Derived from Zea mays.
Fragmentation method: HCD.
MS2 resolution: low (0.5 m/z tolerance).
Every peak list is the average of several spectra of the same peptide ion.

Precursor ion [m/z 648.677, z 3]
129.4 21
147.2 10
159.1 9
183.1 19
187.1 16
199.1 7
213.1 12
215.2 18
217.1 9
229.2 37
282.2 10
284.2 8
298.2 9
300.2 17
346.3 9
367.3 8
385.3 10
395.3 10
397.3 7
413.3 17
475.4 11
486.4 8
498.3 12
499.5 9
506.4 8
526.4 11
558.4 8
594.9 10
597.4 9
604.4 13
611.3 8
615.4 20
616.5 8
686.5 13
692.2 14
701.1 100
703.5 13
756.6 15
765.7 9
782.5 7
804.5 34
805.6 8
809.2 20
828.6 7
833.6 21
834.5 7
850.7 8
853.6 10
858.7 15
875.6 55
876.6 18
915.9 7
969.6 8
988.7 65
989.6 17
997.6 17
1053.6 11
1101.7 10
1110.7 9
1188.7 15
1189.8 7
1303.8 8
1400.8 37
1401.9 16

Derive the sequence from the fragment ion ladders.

Neutral mass 1943.009 Da (precursor m/z 648.677, 3+).

y ladder from the C-terminus, baseline water + proton = 19.018:
y1 147.2: +128.2 = K/Q
y3 346.3: +199.1 = possibly A + K/Q (order not shown)
y4 475.4: +129.1 = E
y5 604.4: +129.0 = E
y6 703.5: +99.1 = V
y7 804.5: +101.0 = T
y8 875.6: +71.1 = A
y9 988.7: +113.1 = L/I
y10 1101.7: +113.0 = L/I
y11 1188.7: +87.0 = S
y12 1303.8: +115.1 = D
y13 1400.8: +97.0 = P
The whole peptide (MH+) lies 543.2 above the last y ion, matching residues not identified by this step

Partial sequence: [543.2 Da]PDSLLATVEE[199.1 Da](K/Q). I and L are not distinguished.

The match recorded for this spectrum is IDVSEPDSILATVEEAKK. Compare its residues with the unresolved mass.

543.2 = IDVSE (calculated 543.254)
199.1 = AK (calculated 199.132)
Total: 1943.010 Da calculated, 1943.009 Da from the precursor.

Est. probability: 99%
Peak assignments:
y1 147.2
b2 229.2
a3 300.2
y3 346.3
b4-H2O 397.3
y4 475.4
b10-H2O++ or b5-H2O 526.4
y11++ 594.9
y5 604.4
y17+++ 611.3
y6-NH3 686.5
y13-H2O++ 692.2
y13++ 701.1
y6 703.5
y14-H2O++ or b7 756.6
y14++ 765.7
y7 804.5
y7 iso1 805.6
y15++ 809.2
y16++ 858.7
y8 875.6
y8 iso1 876.6
y17++ 915.9
y9 988.7
y9 iso1 989.6
y10 1101.7
y11 1188.7
y11 iso1 1189.8
y12 1303.8
y13 1400.8
y13 iso1 1401.9